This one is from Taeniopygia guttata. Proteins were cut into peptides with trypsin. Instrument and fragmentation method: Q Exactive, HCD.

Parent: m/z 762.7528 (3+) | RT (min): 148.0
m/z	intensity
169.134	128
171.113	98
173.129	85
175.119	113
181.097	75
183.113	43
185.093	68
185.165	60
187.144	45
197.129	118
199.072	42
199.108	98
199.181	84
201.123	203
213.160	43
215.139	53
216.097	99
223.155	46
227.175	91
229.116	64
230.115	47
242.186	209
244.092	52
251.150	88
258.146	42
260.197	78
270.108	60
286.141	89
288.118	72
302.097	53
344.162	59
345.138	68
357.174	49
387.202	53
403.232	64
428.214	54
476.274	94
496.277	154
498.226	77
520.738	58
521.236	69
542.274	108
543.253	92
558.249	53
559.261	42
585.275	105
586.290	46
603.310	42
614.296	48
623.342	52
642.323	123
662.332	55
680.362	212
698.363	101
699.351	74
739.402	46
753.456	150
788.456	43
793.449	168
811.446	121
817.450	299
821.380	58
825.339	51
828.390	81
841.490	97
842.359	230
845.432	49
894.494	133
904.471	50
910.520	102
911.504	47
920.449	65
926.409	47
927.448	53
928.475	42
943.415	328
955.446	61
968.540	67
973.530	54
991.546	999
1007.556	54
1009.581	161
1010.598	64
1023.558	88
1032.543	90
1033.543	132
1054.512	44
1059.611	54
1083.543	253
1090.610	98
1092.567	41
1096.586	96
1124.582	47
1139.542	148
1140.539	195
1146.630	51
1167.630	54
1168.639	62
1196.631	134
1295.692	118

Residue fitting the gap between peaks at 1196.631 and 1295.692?
The two peaks differ by 99.061; this matches valine (V), residue mass 99.068.

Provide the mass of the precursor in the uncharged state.
It comes to 2285.237 Da, via (m/z − 1.00728) × 3.

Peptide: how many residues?
It contains 21 residues.

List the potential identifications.
LKPSNAQTQDIVPTIGFSIEK (99%)

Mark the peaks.
476.274	y4
623.342	y5
680.362	y6
793.449	y7
894.494	y8
991.546	y9
496.277	y9++
1090.610	y10
242.186	b2
739.402	b7
1083.543	b10
542.274	b10++
1196.631	b11
1295.692	b12
258.146	y2-H2O
973.530	y9-H2O
1168.639	a11
345.138	int(TQD)
357.174	int(QDI)
603.310	int(PTIGFS)
Probably co-isolated: HLYEVGEDPVLSQPVM(+15.99)VDLK, charge 3, m/z 762.05; its peaks: b2 251.150, y2 260.197, b4 543.253, b5 642.323, y7 817.450, b7 828.390, b8 943.415, y9 1032.543, b10 1139.542